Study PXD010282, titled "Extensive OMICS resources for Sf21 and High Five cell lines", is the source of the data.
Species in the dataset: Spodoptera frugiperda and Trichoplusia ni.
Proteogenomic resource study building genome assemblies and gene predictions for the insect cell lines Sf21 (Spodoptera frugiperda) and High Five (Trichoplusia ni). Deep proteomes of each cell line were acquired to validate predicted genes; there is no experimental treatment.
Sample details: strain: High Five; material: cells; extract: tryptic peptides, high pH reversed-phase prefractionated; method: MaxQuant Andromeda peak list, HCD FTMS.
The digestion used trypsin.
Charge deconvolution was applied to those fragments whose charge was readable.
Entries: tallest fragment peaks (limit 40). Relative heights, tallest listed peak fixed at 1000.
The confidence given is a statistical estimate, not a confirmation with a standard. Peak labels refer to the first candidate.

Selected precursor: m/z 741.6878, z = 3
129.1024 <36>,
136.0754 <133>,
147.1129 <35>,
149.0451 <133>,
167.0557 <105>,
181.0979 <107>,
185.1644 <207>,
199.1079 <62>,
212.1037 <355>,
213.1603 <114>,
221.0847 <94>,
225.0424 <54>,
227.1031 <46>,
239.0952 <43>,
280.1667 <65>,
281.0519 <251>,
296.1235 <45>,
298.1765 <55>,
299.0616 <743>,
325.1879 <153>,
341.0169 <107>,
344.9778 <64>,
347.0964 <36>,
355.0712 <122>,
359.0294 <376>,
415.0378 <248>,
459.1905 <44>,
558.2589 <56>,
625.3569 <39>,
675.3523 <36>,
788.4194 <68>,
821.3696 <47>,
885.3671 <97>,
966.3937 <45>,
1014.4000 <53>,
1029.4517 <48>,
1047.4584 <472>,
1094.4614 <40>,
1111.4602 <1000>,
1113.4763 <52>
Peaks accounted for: y1-H2O at 129.1024, imm Y at 136.0754, y1 at 147.1129, a2 at 185.1644, b2 at 213.1603, internal PTV-H2O at 280.1667, internal PTV at 298.1765, internal PNI at 325.1879, b7 at 788.4194, y8-CH4SO at 821.3696, y8 at 885.3671, y9 at 1014.4000, y10-CH4SO at 1047.4584, y10 at 1111.4602
Ranked matches:
1. IVYDPTVPNIPESM[+15.9949]NTSSDK - probable
Modifications: oxidation on M14; Elemental formula: C95H151N23O36S; Share of listed intensity explained: 43%; Bond coverage: 6 of 19; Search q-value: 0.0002; Protein's organism: Trichoplusia ni; Precursor neutral mass: 2222.042 Da